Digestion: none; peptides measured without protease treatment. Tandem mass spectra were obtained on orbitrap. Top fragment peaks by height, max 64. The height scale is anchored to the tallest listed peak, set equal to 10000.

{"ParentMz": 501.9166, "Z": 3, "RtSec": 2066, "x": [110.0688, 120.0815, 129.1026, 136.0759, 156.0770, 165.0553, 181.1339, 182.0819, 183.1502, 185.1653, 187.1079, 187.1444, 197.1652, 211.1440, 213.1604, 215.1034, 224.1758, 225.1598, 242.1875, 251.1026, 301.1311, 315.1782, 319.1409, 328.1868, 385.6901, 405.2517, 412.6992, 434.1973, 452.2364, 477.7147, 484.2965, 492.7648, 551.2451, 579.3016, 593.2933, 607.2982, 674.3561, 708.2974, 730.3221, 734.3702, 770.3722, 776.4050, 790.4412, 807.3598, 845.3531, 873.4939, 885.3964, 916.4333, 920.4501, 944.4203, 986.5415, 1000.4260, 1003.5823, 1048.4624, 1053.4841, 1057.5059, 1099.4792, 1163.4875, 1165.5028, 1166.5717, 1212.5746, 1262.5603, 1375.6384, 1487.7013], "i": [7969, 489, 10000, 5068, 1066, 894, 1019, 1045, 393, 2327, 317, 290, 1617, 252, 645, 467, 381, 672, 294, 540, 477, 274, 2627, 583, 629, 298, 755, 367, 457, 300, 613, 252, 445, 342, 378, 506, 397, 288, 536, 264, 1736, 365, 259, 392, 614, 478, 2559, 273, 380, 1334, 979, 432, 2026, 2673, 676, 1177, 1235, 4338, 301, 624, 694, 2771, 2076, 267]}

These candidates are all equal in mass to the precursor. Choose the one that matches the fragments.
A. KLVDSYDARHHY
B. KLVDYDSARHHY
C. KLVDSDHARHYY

Select B (KLVDYDSARHHY). b and y ions matched in the spectrum: 8 for A, 11 for B and 6 for C.

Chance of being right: 99%
Fragment matches: y1+ = 182.0819 | y2+ = 319.1409 | y6+ = 770.3722 | y6++ = 385.6901 | y7+ = 885.3964 | y8+ = 1048.4624 | y9+ = 1163.4875 | y10+ = 1262.5603 | y11+ = 1375.6384 | b2+ = 242.1875 | b6+ = 734.3702 | y2-H2O+ = 301.1311 | y7-H2O++ = 434.1973 | b2-H2O+ = 224.1758 | b2-NH3+ = 225.1598 | LV-CO internal = 185.1653 | VD-CO internal = 187.1079 | LV internal = 213.1604 | VD internal = 215.1034 | SAR internal = 315.1782 | LVD internal = 328.1868 | SARH internal = 452.2364 | Imm-Y = 136.0759